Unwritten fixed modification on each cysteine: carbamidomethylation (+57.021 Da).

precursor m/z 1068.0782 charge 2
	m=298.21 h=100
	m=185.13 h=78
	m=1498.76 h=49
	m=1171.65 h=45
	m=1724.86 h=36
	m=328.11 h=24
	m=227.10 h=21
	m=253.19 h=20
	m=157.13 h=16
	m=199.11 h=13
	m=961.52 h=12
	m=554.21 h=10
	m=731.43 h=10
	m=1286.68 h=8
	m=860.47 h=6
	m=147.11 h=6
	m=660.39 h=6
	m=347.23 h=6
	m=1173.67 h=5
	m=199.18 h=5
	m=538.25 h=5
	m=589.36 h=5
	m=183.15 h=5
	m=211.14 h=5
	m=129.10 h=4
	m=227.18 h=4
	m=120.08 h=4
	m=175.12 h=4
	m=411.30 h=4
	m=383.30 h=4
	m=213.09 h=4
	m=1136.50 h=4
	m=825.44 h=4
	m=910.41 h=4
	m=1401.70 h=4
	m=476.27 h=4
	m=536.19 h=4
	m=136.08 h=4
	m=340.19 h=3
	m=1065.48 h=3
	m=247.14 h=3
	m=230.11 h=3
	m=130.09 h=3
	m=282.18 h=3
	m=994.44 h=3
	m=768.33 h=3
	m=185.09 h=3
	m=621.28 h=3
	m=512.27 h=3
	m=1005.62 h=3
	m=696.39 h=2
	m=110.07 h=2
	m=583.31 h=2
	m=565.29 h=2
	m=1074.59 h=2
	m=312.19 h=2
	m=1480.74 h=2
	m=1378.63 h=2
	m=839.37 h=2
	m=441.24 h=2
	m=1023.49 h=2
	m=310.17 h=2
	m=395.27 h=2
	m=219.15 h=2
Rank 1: ALLLPEPDDPLTEAALESLK
Confidence in the match: 99%
Lower-ranked matches: -
Modifications: none
Calculated monoisotopic mass: 2134.1409 Da
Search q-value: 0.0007
Measured neutral mass: 2134.142 Da
Peak annotations:
| m/z | ion |
|---|---|
| 129.10 | y1-H2O |
| 130.09 | y1-NH3 |
| 147.11 | y1 |
| 157.13 | a2 |
| 183.15 | int LP-CO |
| 185.09 | int PD-CO |
| 185.13 | b2 |
| 199.11 | int PE-CO |
| 199.18 | int LL-CO |
| 211.14 | int LP |
| 213.09 | int PD |
| 227.10 | int PE |
| 227.18 | int LL |
| 298.21 | b3 |
| 312.19 | int PLT |
| 328.11 | int PDD |
| 340.19 | int LPE |
| 347.23 | y3 |
| 383.30 | a4 |
| 411.30 | b4 |
| 441.24 | int PLTE |
| 476.27 | y4 |
| 512.27 | int PLTEA |
| 538.25 | int PDDPL |
| 554.21 | int PEPDD |
| 583.31 | int PLTEAA |
| 589.36 | y5 |
| 660.39 | y6 |
| 731.43 | y7 |
| 860.47 | y8 |
| 961.52 | y9 |
| 1171.65 | y11 |
| 1286.68 | y12 |
| 1401.70 | y13 |
| 1480.74 | y14-H2O |
| 1498.76 | y14 |
| 1724.86 | y16 |

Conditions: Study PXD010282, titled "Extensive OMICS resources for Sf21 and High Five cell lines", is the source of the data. The study's record names Spodoptera frugiperda and Trichoplusia ni. Digestion enzyme: trypsin. Where isotope peaks gave a fragment's charge, it was converted to its singly charged m/z.